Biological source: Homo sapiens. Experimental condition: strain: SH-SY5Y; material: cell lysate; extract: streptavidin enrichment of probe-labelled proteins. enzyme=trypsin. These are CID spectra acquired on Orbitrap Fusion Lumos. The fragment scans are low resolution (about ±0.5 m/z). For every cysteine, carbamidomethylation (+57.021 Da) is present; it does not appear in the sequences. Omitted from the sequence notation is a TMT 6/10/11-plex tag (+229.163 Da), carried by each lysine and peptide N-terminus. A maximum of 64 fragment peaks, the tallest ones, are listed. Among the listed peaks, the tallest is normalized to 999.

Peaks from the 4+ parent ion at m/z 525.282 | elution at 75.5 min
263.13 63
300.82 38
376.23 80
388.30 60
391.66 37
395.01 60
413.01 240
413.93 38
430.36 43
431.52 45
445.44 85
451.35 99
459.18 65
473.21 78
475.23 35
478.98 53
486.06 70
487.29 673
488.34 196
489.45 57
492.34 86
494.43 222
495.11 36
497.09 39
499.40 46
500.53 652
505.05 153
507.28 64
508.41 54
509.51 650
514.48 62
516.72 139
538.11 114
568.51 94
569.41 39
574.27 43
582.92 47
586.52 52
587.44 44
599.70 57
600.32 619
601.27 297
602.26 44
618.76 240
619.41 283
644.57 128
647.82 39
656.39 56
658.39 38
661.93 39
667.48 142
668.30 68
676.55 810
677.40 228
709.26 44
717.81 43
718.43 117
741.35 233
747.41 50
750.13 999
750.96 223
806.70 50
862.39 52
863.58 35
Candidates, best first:
  ASVLFDTM[+15.9949]QHHLALNR (prob. 0.99)
Calculated mass: 2097.0992 Da
Bonds covered: 8 of 15
From protein: Microtubule-associated protein 1B (MAP1B, P46821)
Location: 1834-1849
Species: Homo sapiens
Observed mass: 2097.099 Da
Order not fixed by the main ion series: A1-S2, M8-H11, A13-R16
Marked peaks:
b2	388.30
y10+++	413.01
y11+++	451.35
y4	473.21
b3	487.29
b3 iso1	488.34
y12+++	500.53
b11+++	505.05
y13+++	538.11
y9++	568.51
b4 or y15+++	600.32
y10++	618.76
y11-H2O++	667.48
y11++	676.55
b5	747.41
y12++	750.13
b6	862.39
b6 iso1	863.58